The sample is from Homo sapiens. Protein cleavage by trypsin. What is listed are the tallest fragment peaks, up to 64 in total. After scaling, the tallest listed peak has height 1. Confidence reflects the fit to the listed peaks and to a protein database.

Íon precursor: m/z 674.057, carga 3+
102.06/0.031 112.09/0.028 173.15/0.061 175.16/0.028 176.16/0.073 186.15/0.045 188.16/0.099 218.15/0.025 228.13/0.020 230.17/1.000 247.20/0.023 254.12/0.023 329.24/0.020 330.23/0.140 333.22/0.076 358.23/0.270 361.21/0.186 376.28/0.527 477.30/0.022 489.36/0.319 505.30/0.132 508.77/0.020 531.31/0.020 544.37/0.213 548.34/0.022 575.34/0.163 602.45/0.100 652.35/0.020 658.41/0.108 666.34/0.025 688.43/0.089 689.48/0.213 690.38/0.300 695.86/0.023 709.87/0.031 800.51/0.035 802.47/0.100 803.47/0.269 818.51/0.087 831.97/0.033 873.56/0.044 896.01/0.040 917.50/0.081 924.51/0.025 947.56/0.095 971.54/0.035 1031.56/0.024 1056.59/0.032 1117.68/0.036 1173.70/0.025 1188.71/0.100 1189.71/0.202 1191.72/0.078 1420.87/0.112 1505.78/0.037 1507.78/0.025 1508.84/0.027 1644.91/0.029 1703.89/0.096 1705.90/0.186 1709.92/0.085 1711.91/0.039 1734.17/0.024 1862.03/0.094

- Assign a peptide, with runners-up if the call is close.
  (+229.16)-QFANLNREESILK(+229.16) - firm

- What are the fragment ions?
  - y1, 376.28
- y2, 489.36
- y3, 602.45
- y4, 689.48
- y5, 818.51
- y6, 947.56
- y12²⁺, 831.97
- b1, 358.23
- b2, 505.30
- b4, 690.38
- b5, 803.47
- b6, 917.50
- b9²⁺, 666.34
- b10²⁺, 709.87
- b12, 1644.91
- y5-H2O, 800.51
- b7-NH3, 1056.59
- a1, 330.23
- a2, 477.30
- a3, 548.34
- int(NL), 228.13
- immonium E, 102.06
- immonium R-NH3, 112.09
- intact tag, 230.17